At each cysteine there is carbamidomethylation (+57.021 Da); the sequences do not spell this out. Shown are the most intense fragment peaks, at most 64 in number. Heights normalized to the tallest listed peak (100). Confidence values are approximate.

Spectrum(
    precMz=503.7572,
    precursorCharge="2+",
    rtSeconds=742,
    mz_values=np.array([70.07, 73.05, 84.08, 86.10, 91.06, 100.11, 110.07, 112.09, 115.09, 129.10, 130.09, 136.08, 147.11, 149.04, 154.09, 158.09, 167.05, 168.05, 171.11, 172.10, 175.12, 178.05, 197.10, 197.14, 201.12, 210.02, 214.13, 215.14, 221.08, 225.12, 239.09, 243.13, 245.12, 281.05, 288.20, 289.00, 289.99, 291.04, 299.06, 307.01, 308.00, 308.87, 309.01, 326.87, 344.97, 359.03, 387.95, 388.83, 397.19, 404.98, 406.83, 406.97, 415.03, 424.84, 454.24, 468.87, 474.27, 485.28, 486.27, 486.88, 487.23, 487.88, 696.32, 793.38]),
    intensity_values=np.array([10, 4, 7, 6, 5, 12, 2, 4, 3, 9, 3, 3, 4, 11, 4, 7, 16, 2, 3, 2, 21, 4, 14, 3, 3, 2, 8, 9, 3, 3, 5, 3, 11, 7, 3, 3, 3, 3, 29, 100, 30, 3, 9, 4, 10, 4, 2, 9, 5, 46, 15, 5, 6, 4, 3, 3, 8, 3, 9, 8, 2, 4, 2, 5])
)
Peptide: GRPPSSYSR (fairly confident)
PTMs: none; Precursor error: +0.7 ppm; Bonds covered: 2 of 8; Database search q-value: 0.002; Source protein: Liprin-alpha-3 (Ppfia3, P60469); Organism: Mus musculus; Observed mass: 1005.500 Da
Fragment matches: [(175.12, "y1"), (245.12, "y2-17"), (70.07, "P immonium"), (214.13, "b2"), (158.09, "y1-17"), (397.19, "y7^2+"), (793.38, "y7"), (112.09, "R-17 immonium"), (136.08, "Y immonium")]

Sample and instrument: The material is from Mus musculus. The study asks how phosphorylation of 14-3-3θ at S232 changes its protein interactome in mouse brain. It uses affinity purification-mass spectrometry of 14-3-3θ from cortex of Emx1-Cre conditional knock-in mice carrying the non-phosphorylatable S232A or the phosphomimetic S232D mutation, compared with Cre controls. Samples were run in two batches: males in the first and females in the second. Conditions of this sample: material: cerebral cortex; genotype: Cre control; sex: male; time: 3 months of age; extract: anti-14-3-3θ immunoprecipitation. Protein digestion was performed with trypsin. The peptide ions were fragmented by HCD; the mass spectrometer was LTQ Orbitrap Velos.